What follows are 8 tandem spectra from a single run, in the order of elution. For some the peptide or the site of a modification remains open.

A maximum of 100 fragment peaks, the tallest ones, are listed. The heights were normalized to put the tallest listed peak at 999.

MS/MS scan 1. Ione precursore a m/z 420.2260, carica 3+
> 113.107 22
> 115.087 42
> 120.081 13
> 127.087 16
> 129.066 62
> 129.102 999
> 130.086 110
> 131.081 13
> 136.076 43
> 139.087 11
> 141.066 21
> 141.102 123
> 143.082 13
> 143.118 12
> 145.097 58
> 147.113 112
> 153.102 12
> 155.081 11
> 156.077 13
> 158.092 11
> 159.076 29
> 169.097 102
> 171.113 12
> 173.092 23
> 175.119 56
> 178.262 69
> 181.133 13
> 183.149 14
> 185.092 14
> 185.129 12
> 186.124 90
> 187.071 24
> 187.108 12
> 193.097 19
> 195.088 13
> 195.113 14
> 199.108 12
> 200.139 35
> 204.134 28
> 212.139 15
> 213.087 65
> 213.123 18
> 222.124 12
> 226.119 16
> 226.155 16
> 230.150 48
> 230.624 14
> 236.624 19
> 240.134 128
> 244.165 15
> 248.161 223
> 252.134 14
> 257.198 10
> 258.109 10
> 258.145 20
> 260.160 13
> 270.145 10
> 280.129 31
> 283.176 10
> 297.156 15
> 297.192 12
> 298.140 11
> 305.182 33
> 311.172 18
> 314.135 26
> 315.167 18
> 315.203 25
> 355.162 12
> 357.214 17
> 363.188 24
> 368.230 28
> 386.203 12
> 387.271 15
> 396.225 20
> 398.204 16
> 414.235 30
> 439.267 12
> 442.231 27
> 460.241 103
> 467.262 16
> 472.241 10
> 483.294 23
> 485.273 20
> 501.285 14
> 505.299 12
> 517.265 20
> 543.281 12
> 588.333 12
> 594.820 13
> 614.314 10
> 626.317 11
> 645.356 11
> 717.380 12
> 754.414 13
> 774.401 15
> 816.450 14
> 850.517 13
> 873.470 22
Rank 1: AGEKVEK[Carbamidomethyl]PDTK
P(correct): 75%
Peak identities:
m/z 147.113: y(1) +K
m/z 248.161: y(2) +T
m/z 363.188: y(3) +D
m/z 460.241: y(4) +P
m/z 230.624: y(4)^2+
m/z 645.356: y(5) +K[Carbamidomethyl]
m/z 774.401: y(6) +E
m/z 873.470: y(7) +V
m/z 501.285: y(8)^2+ +K
m/z 129.066: b(2) +AG
m/z 258.109: b(3) +E
m/z 386.203: b(4) +K
m/z 485.273: b(5) +V
m/z 614.314: b(6) +E
m/z 129.102: y(1)-H2O
m/z 130.086: y(1)-NH3
m/z 230.150: y(2)-H2O
m/z 173.092: y(3)-H2O^2+
m/z 442.231: y(4)-H2O
m/z 185.092: b(4)-NH3^2+
m/z 467.262: b(5)-H2O
m/z 297.156: internal GEK-H2O
m/z 314.135: internal PDT
m/z 315.167: internal GEK
m/z 357.214: internal EKV
m/z 396.225: internal VEK[Carbamidomethyl]-H2O
m/z 398.204: internal K[Carbamidomethyl]PD
m/z 414.235: internal VEK[Carbamidomethyl]

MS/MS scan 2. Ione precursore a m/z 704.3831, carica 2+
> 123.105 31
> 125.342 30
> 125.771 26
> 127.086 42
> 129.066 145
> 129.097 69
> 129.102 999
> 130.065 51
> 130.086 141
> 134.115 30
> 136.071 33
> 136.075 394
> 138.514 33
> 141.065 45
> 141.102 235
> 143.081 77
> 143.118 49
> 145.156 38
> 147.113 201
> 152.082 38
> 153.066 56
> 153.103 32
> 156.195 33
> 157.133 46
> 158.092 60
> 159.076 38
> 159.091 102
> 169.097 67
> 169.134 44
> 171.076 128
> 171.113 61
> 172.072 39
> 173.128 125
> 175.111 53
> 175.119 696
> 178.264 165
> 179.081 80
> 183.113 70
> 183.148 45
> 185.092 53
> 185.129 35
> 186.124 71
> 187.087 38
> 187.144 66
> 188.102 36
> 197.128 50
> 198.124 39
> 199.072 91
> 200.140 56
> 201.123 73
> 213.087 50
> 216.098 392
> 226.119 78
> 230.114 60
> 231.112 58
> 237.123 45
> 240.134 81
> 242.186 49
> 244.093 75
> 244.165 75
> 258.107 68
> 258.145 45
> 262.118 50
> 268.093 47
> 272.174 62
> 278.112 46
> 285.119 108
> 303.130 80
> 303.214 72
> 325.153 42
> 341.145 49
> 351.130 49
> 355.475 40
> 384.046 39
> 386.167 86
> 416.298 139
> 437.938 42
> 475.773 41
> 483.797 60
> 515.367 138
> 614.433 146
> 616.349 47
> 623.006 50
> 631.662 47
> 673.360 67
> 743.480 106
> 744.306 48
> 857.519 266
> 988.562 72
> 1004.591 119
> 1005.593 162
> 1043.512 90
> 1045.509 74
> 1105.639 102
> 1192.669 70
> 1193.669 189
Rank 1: TNSTFNQ[Deamidated]VVLKR
P(correct): 95%
Alternatives: TNSTFN[Deamidated]QVVLKR 5%
Positional isomers that this scan does not fully resolve.
Peak identities for the leading candidate:
m/z 175.119: y(1) +R
m/z 303.214: y(2) +K
m/z 416.298: y(3) +L
m/z 515.367: y(4) +V
m/z 614.433: y(5) +V
m/z 743.480: y(6) +Q[Deamidated]
m/z 857.519: y(7) +N
m/z 1004.591: y(8) +F
m/z 1105.639: y(9) +T
m/z 1192.669: y(10) +S
m/z 216.098: b(2) +TN
m/z 303.130: b(3) +S
m/z 158.092: y(1)-NH3
m/z 199.072: b(2)-NH3
m/z 285.119: b(3)-H2O
m/z 386.167: b(4)-H2O
m/z 188.102: a(2)

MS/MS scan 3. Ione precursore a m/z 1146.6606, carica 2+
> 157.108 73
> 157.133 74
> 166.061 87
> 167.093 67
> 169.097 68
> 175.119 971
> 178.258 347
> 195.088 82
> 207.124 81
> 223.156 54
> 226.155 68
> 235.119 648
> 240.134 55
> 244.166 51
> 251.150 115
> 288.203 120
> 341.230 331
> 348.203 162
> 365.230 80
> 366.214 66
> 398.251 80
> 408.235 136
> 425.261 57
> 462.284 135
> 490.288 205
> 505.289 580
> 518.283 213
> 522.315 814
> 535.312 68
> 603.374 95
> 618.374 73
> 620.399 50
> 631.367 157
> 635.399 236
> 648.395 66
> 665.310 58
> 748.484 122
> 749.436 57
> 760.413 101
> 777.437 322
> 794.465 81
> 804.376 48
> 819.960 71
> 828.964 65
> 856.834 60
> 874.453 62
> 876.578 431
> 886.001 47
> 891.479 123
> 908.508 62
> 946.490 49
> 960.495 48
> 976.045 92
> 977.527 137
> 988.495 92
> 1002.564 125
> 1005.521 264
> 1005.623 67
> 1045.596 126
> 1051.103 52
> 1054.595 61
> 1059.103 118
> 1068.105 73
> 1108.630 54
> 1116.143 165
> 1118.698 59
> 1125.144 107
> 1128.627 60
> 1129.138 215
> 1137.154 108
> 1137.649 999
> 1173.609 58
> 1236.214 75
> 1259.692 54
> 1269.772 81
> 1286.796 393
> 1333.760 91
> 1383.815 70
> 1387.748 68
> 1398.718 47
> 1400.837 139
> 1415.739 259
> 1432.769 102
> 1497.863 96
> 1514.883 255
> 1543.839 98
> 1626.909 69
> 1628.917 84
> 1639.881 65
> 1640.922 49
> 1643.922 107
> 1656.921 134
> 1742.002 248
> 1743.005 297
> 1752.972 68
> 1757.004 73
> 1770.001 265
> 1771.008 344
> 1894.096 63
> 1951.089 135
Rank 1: AIRGHLENNPALEKLLPHIR picked at isotope +1
P(correct): 99%
Peak identities:
m/z 175.119: y(1) +R
m/z 288.203: y(2) +I
m/z 425.261: y(3) +H
m/z 522.315: y(4) +P
m/z 635.399: y(5) +L
m/z 748.484: y(6) +L
m/z 876.578: y(7) +K
m/z 1005.623: y(8) +E
m/z 1118.698: y(9) +L
m/z 1286.796: y(11) +PA
m/z 1400.837: y(12) +N
m/z 1514.883: y(13) +N
m/z 1643.922: y(14) +E
m/z 1757.004: y(15) +L
m/z 1951.089: y(17) +GH
m/z 976.045: y(17)^2+
m/z 341.230: b(3) +AIR
m/z 398.251: b(4) +G
m/z 535.312: b(5) +H
m/z 648.395: b(6) +L
m/z 777.437: b(7) +E
m/z 891.479: b(8) +N
m/z 1005.521: b(9) +N
m/z 1173.609: b(11) +PA
m/z 1415.739: b(13) +LE
m/z 1543.839: b(14) +K
m/z 1656.921: b(15) +L
m/z 828.964: b(15)^2+
m/z 1770.001: b(16) +L
m/z 1002.564: b(18)^2+ +PH
m/z 1059.103: b(19)^2+ +I
m/z 157.108: y(1)-H2O
m/z 408.235: y(3)-NH3
m/z 505.289: y(4)-NH3
m/z 618.374: y(5)-NH3
m/z 1269.772: y(11)-NH3
m/z 1383.815: y(12)-NH3
m/z 1497.863: y(13)-NH3
m/z 749.436: y(13)-NH3^2+
m/z 1626.909: y(14)-NH3
m/z 518.283: b(5)-NH3
m/z 631.367: b(6)-NH3
m/z 760.413: b(7)-NH3
m/z 874.453: b(8)-NH3
m/z 988.495: b(9)-NH3
m/z 1398.718: b(13)-NH3
m/z 1639.881: b(15)-NH3
m/z 819.960: b(15)-H2O^2+
m/z 1752.972: b(16)-NH3
m/z 157.133: a(2)
m/z 620.399: a(6)
m/z 977.527: a(9)
m/z 1387.748: a(13)
m/z 1628.917: a(15)
m/z 1742.002: a(16)
m/z 1137.154: prec-H2O^2+
m/z 1137.649: prec-NH3^2+
m/z 167.093: internal GH-CO
m/z 169.097: internal PA
m/z 195.088: internal GH
m/z 207.124: internal PH-CO
m/z 223.156: internal HL-CO
m/z 235.119: internal PH
m/z 251.150: internal HL
m/z 348.203: internal LPH
m/z 1743.005: a(16) M+1
m/z 1771.008: b(16) M+1

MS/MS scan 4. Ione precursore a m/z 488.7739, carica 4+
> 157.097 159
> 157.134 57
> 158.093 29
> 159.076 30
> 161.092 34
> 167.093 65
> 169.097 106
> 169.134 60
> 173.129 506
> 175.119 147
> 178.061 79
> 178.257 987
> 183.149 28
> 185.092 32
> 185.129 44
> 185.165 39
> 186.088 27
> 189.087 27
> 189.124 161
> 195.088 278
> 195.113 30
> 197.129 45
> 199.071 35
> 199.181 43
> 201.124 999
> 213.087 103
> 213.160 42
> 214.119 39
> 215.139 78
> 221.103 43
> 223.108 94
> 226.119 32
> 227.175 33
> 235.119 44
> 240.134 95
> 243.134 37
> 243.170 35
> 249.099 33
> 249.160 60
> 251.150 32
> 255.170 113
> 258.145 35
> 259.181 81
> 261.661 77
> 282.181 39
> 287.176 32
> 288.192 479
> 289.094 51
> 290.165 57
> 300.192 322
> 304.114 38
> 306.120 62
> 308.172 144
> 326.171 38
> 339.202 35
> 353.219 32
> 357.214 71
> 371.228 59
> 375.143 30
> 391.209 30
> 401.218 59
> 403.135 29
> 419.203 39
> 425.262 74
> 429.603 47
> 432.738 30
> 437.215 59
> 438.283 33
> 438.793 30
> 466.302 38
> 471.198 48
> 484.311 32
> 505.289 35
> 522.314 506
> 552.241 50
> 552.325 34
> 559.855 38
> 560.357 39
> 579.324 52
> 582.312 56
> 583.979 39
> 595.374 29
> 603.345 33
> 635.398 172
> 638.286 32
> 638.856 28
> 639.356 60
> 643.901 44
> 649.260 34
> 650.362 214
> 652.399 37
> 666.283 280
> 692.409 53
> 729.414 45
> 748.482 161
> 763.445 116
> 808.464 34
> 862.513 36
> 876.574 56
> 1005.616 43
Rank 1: GHLEN[Deamidated]NPALEKLLPHIR
P(correct): 90%
Alternatives: GHLENN[Deamidated]PALEKLLPHIR 10%
Positional isomers that this scan does not fully resolve.
Peak identities for the leading candidate:
m/z 175.119: y(1) +R
m/z 425.262: y(3) +HI
m/z 522.314: y(4) +P
m/z 261.661: y(4)^2+
m/z 635.398: y(5) +L
m/z 748.482: y(6) +L
m/z 876.574: y(7) +K
m/z 438.793: y(7)^2+
m/z 1005.616: y(8) +E
m/z 559.855: y(9)^2+ +L
m/z 595.374: y(10)^2+ +A
m/z 643.901: y(11)^2+ +P
m/z 429.603: y(11)^3+
m/z 195.088: b(2) +GH
m/z 308.172: b(3) +L
m/z 437.215: b(4) +E
m/z 552.241: b(5) +N[Deamidated]
m/z 666.283: b(6) +N
m/z 158.093: y(1)-NH3
m/z 505.289: y(4)-NH3
m/z 692.409: y(12)-NH3^2+
m/z 419.203: b(4)-H2O
m/z 649.260: b(6)-NH3
m/z 167.093: a(2)
m/z 638.286: a(6)
m/z 282.181: internal PAL
m/z 353.219: internal LEK-H2O
m/z 371.228: internal LEK
m/z 484.311: internal LEKL
m/z 652.399: internal PALEKL
m/z 560.357: y(9)^2+ M+1

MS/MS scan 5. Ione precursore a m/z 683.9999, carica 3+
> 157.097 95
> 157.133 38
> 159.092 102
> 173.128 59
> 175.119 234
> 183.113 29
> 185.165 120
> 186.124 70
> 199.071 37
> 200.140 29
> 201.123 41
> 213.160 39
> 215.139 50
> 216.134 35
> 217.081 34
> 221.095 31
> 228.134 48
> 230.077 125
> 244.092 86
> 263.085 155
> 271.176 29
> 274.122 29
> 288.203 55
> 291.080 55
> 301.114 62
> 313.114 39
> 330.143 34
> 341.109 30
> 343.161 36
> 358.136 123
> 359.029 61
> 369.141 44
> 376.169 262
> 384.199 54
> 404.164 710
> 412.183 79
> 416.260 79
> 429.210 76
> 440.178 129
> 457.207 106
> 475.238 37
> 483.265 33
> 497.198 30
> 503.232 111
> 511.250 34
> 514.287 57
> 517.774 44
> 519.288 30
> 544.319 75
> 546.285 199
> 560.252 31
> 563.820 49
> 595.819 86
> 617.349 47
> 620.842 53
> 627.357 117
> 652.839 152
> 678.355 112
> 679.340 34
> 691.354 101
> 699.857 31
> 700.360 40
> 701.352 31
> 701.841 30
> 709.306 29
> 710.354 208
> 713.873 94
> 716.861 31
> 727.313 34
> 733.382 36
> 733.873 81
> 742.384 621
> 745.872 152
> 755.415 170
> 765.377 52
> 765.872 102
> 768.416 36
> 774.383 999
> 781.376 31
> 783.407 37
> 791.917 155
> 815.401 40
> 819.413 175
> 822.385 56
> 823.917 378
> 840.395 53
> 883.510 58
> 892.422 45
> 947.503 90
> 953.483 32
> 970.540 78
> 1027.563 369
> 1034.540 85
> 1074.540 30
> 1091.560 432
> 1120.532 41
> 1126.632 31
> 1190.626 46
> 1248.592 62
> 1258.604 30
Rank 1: C[Pyro-carbamidomethyl]FIVGADNVGSKQM[Oxidation]QQIR
P(correct): 75%
Peak identities:
m/z 175.119: y(1) +R
m/z 288.203: y(2) +I
m/z 416.260: y(3) +Q
m/z 544.319: y(4) +Q
m/z 691.354: y(5) +M[Oxidation]
m/z 819.413: y(6) +Q
m/z 947.503: y(7) +K
m/z 1034.540: y(8) +S
m/z 517.774: y(8)^2+
m/z 1091.560: y(9) +G
m/z 546.285: y(9)^2+
m/z 1190.626: y(10) +V
m/z 595.819: y(10)^2+
m/z 652.839: y(11)^2+ +N
m/z 710.354: y(12)^2+ +D
m/z 745.872: y(13)^2+ +A
m/z 774.383: y(14)^2+ +G
m/z 823.917: y(15)^2+ +V
m/z 291.080: b(2) +C[Pyro-carbamidomethyl]F
m/z 404.164: b(3) +I
m/z 503.232: b(4) +V
m/z 560.252: b(5) +G
m/z 271.176: y(2)-NH3
m/z 627.357: y(5)-CH4SO
m/z 755.415: y(6)-CH4SO
m/z 883.510: y(7)-CH4SO
m/z 970.540: y(8)-CH4SO
m/z 1027.563: y(9)-CH4SO
m/z 1074.540: y(9)-NH3
m/z 514.287: y(9)-CH4SO^2+
m/z 1126.632: y(10)-CH4SO
m/z 563.820: y(10)-CH4SO^2+
m/z 620.842: y(11)-CH4SO^2+
m/z 678.355: y(12)-CH4SO^2+
m/z 701.352: y(12)-H2O^2+
m/z 701.841: y(12)-NH3^2+
m/z 713.873: y(13)-CH4SO^2+
m/z 742.384: y(14)-CH4SO^2+
m/z 765.377: y(14)-H2O^2+
m/z 765.872: y(14)-NH3^2+
m/z 791.917: y(15)-CH4SO^2+
m/z 815.401: y(15)-NH3^2+
m/z 263.085: a(2)
m/z 376.169: a(3)
m/z 475.238: a(4)
m/z 157.097: internal VG
m/z 185.165: internal IV-CO
m/z 213.160: internal IV
m/z 216.134: internal SK
m/z 228.134: internal VGA
m/z 230.077: internal DN
m/z 244.092: internal GAD
m/z 301.114: internal ADN
m/z 343.161: internal VGAD
m/z 358.136: internal GADN

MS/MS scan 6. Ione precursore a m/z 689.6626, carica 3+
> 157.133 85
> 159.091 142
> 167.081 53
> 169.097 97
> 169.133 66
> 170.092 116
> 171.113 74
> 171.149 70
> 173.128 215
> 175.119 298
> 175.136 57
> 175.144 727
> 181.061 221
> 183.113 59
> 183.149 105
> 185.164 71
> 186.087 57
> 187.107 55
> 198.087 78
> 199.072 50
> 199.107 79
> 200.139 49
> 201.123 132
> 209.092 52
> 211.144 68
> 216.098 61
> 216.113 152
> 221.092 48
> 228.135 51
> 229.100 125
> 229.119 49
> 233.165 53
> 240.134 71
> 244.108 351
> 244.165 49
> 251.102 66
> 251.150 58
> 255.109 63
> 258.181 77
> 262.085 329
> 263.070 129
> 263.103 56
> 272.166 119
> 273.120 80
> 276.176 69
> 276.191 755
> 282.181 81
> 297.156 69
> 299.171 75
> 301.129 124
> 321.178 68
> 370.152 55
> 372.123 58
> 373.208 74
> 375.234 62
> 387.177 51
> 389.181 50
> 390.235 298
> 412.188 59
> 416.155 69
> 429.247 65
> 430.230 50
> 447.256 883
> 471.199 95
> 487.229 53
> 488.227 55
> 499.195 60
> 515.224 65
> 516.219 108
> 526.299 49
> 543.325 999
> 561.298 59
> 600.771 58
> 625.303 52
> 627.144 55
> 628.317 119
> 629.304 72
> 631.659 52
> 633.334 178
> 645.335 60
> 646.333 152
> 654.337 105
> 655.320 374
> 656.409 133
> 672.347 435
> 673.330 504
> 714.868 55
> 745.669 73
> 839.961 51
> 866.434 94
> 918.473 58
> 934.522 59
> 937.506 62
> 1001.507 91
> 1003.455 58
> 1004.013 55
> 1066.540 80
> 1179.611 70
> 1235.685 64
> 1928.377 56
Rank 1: NM[Oxidation]VDYHLIM[Dioxidation]DMIPAISR
P(correct): 25%
Alternatives: NM[Oxidation]VDYHLIMDM[Dioxidation]IPAISR 15%
Positional isomers that this scan does not fully resolve.
Peak identities for the leading candidate:
m/z 175.119: y(1) +R
m/z 375.234: y(3) +IS
m/z 543.325: y(5) +PA
m/z 272.166: y(5)^2+
m/z 656.409: y(6) +I
m/z 714.868: y(12)^2+
m/z 262.085: b(2) +NM[Oxidation]
m/z 429.247: y(4)-NH3
m/z 526.299: y(5)-NH3
m/z 198.087: b(2)-CH4SO
m/z 297.156: b(3)-CH4SO

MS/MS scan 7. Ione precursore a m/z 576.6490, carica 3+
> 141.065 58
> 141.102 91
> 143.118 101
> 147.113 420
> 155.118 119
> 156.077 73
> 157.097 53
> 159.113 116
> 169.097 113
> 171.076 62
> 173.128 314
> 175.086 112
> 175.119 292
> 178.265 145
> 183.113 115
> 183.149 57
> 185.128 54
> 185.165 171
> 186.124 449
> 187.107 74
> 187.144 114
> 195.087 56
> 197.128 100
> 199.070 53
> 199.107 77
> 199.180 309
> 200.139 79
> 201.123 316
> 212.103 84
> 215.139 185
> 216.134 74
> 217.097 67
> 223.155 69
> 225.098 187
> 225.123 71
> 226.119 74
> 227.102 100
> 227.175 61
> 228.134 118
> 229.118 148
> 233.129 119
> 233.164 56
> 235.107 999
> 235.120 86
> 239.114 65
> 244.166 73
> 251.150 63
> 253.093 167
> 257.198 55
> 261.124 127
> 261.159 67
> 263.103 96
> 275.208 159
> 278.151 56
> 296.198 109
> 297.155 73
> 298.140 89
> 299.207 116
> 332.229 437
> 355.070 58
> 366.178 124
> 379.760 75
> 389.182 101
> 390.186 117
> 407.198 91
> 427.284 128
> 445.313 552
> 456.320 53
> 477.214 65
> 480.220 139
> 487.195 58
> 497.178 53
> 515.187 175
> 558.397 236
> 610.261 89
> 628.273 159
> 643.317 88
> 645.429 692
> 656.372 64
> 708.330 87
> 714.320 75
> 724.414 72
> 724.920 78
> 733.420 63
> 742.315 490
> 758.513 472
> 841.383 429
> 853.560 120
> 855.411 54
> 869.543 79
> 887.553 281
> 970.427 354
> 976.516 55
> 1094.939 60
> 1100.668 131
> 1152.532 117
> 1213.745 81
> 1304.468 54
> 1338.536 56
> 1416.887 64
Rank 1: DFN[Deamidated]HINVELSLLGKK
P(correct): 98%
Peak identities:
m/z 147.113: y(1) +K
m/z 275.208: y(2) +K
m/z 332.229: y(3) +G
m/z 445.313: y(4) +L
m/z 558.397: y(5) +L
m/z 645.429: y(6) +S
m/z 758.513: y(7) +L
m/z 379.760: y(7)^2+
m/z 887.553: y(8) +E
m/z 1100.668: y(10) +NV
m/z 1213.745: y(11) +I
m/z 733.420: y(13)^2+ +N[Deamidated]H
m/z 263.103: b(2) +DF
m/z 515.187: b(4) +N[Deamidated]H
m/z 628.273: b(5) +I
m/z 742.315: b(6) +N
m/z 841.383: b(7) +V
m/z 970.427: b(8) +E
m/z 257.198: y(2)-H2O
m/z 869.543: y(8)-H2O
m/z 724.414: y(13)-H2O^2+
m/z 497.178: b(4)-H2O
m/z 610.261: b(5)-H2O
m/z 1152.532: b(10)-H2O
m/z 235.107: a(2)
m/z 487.195: a(4)
m/z 714.320: a(6)
m/z 173.128: internal LS-CO
m/z 183.113: internal LS-H2O
m/z 186.124: internal GK
m/z 199.180: internal LL-CO
m/z 200.139: internal IN-CO
m/z 201.123: internal LS
m/z 223.155: internal HI-CO
m/z 225.098: internal N[Deamidated]H-CO
m/z 227.175: internal LL
m/z 228.134: internal IN
m/z 229.118: internal VE
m/z 251.150: internal HI
m/z 253.093: internal N[Deamidated]H
m/z 299.207: internal LGK
m/z 366.178: internal N[Deamidated]HI
m/z 480.220: internal N[Deamidated]HIN
m/z 724.920: y(13)-H2O^2+ M+1

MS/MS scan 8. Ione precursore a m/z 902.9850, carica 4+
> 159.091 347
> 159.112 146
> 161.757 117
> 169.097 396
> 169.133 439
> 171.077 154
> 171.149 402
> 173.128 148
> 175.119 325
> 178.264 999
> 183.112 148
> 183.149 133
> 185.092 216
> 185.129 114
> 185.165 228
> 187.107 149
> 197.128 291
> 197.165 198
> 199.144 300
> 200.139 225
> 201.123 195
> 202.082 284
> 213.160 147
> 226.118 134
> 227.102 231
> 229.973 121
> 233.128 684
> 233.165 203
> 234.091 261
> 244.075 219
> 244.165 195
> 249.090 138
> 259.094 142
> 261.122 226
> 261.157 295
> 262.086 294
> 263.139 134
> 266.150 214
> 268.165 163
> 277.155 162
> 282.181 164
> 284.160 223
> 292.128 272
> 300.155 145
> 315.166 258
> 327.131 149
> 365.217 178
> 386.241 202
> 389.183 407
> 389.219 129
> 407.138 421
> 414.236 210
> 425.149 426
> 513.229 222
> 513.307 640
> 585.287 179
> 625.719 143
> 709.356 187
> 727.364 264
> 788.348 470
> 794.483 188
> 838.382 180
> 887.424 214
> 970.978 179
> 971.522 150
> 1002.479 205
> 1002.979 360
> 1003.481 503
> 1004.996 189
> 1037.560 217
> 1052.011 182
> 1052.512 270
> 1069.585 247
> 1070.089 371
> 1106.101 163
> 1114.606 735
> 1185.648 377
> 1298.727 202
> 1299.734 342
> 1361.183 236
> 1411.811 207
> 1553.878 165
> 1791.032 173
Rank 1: VVSNLPAITM[Oxidation]EEVAPVSVSDAALLAPEEIKEKNK picked at isotope +1
P(correct): 90%
Peak identities:
m/z 261.157: y(2) +NK
m/z 1114.606: y(9)
m/z 1185.648: y(10) +A
m/z 1298.727: y(11) +L
m/z 1411.811: y(12) +L
m/z 1553.878: y(14) +AA
m/z 971.522: y(18)^2+
m/z 1069.585: y(20)^2+ +PV
m/z 199.144: b(2) +VV
m/z 513.307: b(5) +SNL
m/z 794.483: b(8) +PAI
m/z 268.165: b(3)-H2O
m/z 171.149: a(2)
m/z 1070.089: y(20)^2+ M+1
m/z 1299.734: y(11) M+1

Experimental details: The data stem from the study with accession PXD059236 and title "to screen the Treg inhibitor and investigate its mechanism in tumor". Sample: Homo sapiens. The study repurposes the cardiac glycoside Lanatoside C (Lac) as an inhibitor of the FOXP3/RUNX1 complex in regulatory T cells. Lac causes proteasomal degradation of RUNX1. To find the E3 ligase responsible, HEK293T cells expressing tagged RUNX1 were treated with MG132 and Lac, and RUNX1 immunoprecipitates (with IgG control) were analysed by IP-MS in three biological replicates. Sample details: strain: HEK293T expressing RUNX1-Clu-Myc; genotype: overexpression of RUNX1-Clu-Myc; treatment: MG132 then Lanatoside C; dose: MG132 5 µM; time: MG132 1 h, then Lanatoside C 6 h. Cleavage enzyme: trypsin. Setup: Orbitrap Fusion Lumos, HCD.